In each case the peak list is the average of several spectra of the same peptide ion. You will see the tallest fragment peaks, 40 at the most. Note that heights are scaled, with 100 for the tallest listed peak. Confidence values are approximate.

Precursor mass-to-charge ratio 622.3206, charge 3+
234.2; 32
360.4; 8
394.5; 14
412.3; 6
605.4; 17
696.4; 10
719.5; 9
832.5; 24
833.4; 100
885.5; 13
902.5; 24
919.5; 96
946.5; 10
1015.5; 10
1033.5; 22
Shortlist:
  M(+15.99)KDIDTLISNNALWSK | very likely, 90%
Mods: oxidation on M1; Elemental formula: C81H133N21O27S; Calculated monoisotopic mass: 1863.9400 Da; Cleavages seen: 4 of 15; Taxon: Escherichia coli; Residues whose order the peaks leave open: M1-L7, N10-W14, S15-K16
Explained peaks: 234.2 y2, 832.5 y7, 833.4 b7, 902.5 y8-NH3, 919.5 y8, 946.5 b8, 1015.5 b9-H2O or y9-NH3, 1033.5 b9

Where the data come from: The origin of the sample is Escherichia coli. Precursor fragmentation: HCD. MS2 resolution: low (0.5 m/z tolerance).